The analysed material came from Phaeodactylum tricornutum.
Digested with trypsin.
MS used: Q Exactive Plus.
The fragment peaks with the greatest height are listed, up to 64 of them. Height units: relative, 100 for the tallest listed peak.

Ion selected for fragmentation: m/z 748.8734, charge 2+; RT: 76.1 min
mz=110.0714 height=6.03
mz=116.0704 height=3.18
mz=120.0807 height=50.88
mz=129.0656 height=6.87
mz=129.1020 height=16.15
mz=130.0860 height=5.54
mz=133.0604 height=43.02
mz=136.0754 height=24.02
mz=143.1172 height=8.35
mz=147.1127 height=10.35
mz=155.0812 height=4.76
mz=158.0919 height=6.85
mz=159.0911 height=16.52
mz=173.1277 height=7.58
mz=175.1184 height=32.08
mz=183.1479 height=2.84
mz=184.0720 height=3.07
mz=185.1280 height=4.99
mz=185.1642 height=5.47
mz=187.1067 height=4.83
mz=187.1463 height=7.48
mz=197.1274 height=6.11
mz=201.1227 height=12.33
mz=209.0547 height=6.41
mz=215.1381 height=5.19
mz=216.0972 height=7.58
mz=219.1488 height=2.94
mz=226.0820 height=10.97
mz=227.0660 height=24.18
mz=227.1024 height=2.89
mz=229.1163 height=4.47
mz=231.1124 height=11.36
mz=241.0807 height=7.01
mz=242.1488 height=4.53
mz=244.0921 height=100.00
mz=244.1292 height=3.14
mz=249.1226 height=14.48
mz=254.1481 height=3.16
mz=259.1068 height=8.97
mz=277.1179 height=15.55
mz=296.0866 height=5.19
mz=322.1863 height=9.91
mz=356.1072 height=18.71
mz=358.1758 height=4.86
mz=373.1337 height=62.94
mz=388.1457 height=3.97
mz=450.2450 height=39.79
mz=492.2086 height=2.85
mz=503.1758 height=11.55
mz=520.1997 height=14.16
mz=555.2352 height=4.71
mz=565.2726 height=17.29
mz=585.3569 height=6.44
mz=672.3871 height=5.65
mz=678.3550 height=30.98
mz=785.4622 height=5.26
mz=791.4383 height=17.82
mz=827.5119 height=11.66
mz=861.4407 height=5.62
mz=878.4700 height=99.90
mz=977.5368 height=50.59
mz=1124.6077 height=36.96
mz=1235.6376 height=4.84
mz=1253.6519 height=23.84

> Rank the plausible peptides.
DQEFVSIIDQFR
Reliability: firm, 99%

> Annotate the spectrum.
- 120.0807: F immonium
- 158.0919: y1-NH3
- 173.1277: int. SI-CO
- 175.1184: y1
- 187.1067: int. VS
- 201.1227: int. SI
- 216.0972: a2
- 226.0820: b2-H2O
- 227.0660: b2-NH3
- 229.1163: int. ID
- 244.0921: b2
- 249.1226: int. EF-CO
- 259.1068: int. EF-H2O
- 277.1179: int. EF
- 322.1863: y2
- 356.1072: b3-NH3
- 373.1337: b3
- 450.2450: y3
- 492.2086: a4
- 503.1758: b4-NH3
- 520.1997: b4
- 565.2726: y4
- 678.3550: y5
- 791.4383: y6
- 861.4407: y7-NH3
- 878.4700: y7
- 977.5368: y8
- 1124.6077: y9
- 1235.6376: y10-H2O
- 1253.6519: y10

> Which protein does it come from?
Uncharacterized protein (PTTT1_LOCUS6283, A0A8J9X0Y9), residues 74 to 85.

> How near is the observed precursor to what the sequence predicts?
The calculated m/z equals 748.8726; accordingly, the error equals +1.0 ppm.

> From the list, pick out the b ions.
b2, b3 and b4.